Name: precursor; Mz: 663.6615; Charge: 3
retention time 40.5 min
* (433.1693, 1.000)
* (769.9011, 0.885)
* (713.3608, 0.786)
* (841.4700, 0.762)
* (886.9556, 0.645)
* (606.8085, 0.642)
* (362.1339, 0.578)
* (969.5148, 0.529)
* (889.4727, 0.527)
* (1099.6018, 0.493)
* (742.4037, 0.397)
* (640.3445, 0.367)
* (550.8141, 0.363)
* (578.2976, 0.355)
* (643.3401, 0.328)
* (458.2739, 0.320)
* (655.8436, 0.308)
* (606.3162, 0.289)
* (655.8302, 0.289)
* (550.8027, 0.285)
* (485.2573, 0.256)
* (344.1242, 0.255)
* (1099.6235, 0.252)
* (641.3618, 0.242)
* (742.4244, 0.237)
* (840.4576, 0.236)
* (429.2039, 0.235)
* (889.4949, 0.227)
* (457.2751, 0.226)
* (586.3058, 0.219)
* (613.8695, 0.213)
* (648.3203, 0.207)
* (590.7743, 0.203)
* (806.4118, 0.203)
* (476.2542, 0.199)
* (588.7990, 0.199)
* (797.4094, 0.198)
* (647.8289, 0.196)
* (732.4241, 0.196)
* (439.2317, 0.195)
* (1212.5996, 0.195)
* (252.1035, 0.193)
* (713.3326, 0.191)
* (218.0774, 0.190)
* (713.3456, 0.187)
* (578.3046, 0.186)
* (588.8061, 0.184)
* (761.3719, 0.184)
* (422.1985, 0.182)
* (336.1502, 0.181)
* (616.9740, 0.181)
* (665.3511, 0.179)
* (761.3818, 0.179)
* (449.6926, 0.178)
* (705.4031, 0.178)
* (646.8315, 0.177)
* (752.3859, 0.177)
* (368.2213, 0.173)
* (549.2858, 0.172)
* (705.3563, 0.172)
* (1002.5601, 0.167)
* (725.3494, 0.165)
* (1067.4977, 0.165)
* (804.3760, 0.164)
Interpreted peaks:
- y5, 640.34
- y7, 840.46
- y8, 969.51
- y8(2+), 485.26
- y10(2+), 549.29
- y12(2+), 606.32
- y13(2+), 655.84
- y14(2+), 713.36
- y15(2+), 769.90
- y17(2+), 886.96
- y6-H2O(2+), 368.22
- y8-H2O(2+), 476.25
- y13-H2O(2+), 646.83
- y15-NH3(2+), 761.38
- b3-H2O, 362.13
- b4-H2O, 433.17
What it could be:
  ESYALDVGGGAESLNTIHR: 0.99
Modified residues: none
Mass error: +1.4 ppm
Matched intensity: 36%
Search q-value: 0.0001
Protein match: Myo-inositol-1-phosphate synthase GAPDH-like domain-containing protein (NEF87_000715, A0ABY6HLP1)
Protein's organism: Candidatus Lokiarchaeum

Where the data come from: In terms of species, the sample is from Candidatus Lokiarchaeum ossiferum. The sample: material: formaldehyde-crosslinked cell lysate; treatment: anti-Lokiactin antibody pull-down; extract: immunoprecipitation, on-bead digest. Digestion was done with trypsin. Acquisition was done on timsTOF HT.